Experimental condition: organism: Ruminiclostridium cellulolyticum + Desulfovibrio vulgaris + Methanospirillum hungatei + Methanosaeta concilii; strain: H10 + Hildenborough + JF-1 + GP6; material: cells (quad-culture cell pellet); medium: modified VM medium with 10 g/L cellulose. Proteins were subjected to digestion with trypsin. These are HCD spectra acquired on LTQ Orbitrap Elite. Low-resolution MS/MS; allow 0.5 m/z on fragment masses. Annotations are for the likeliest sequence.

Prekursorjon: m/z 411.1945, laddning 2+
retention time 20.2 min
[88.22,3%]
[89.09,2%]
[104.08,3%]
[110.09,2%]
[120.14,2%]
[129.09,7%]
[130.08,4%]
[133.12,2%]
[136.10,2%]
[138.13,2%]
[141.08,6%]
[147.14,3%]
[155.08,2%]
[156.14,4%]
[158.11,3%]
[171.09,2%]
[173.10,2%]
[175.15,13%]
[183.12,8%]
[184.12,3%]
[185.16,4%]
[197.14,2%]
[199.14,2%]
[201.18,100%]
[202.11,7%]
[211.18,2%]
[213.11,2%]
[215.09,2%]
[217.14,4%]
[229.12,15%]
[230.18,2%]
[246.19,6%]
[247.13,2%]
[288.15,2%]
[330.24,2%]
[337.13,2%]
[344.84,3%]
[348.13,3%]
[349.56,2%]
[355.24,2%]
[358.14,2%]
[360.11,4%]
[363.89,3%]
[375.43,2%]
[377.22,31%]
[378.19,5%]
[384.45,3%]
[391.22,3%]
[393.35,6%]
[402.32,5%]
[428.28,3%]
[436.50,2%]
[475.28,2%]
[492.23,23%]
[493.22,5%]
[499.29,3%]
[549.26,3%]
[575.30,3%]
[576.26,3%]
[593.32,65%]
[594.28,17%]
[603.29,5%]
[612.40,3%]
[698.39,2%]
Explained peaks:
| m/z | ion |
|---|---|
| 175.15 | y1 |
| 246.19 | y2 |
| 377.22 | y3 |
| 492.23 | y4 |
| 593.32 | y5 |
| 229.12 | b2 |
| 330.24 | b3 |
| 158.11 | y1-NH3 |
| 475.28 | y4-NH3 |
| 575.30 | y5-H2O |
| 211.18 | b2-H2O |
| 201.18 | a2 |
| 104.08 | immonium M |
| 378.19 | y3 iso1 |
| 493.22 | y4 iso1 |
| 594.28 | y5 iso1 |
First choice: DLTDMAR, 99%
Modifications: none
Formula: C32H56N10O13S
Monoisotopic mass: 820.3749 Da
Mass error: -0.6 ppm
Share of listed intensity explained: 67%
Backbone bonds with an ion: 5 of 6
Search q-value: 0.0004
From protein: ATPase AAA-2 domain protein (Ccel_0327, B8I5P7)
Protein positions: 171-177
Organism: Ruminiclostridium cellulolyticum
Neutral mass: 820.374 Da